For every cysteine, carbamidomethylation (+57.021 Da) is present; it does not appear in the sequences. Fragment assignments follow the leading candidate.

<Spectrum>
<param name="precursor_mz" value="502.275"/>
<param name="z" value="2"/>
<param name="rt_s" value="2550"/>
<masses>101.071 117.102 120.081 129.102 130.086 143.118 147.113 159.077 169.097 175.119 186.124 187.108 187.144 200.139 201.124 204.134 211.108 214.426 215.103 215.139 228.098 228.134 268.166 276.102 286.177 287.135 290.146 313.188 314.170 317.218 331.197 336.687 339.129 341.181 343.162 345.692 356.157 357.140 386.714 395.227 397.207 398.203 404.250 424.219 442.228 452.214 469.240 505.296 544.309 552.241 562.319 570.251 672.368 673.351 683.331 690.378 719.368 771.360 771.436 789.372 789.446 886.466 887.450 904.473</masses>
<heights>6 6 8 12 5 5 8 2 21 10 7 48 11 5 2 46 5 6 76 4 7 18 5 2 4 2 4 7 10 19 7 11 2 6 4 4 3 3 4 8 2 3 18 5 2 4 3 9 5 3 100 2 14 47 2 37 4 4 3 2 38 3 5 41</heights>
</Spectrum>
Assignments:
- 101.071: imm. Q
- 129.102: y1-H2O
- 130.086: y1-NH3
- 147.113: y1
- 159.077: int GT
- 186.124: y2-H2O
- 187.108: a2
- 200.139: int VQ-CO
- 201.124: int SI
- 204.134: y2
- 215.103: b2
- 228.134: int VQ
- 286.177: a3
- 287.135: int QGT
- 314.170: b3
- 317.218: y3
- 336.687: y7-H2O(2+)
- 343.162: int DVQ
- 345.692: y7(2+)
- 386.714: y8-NH3(2+)
- 395.227: y8(2+)
- 404.250: y4
- 424.219: b4-H2O
- 442.228: b4
- 505.296: y5
- 544.309: y6-H2O
- 562.319: y6
- 672.368: y7-H2O
- 673.351: y7-NH3
- 690.378: y7
- 771.436: y8-H2O
- 789.446: y8
- 886.466: y9-H2O
- 887.450: y9-NH3
- 904.473: y9
Candidate: VDVQGTSIGK
Certainty: high
Chemical formula: C42H74N12O16 | Matched intensity: 81% | Order taken from the database: none

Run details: Proteins were cut into peptides with trypsin. These spectra were measured on Q Exactive HF.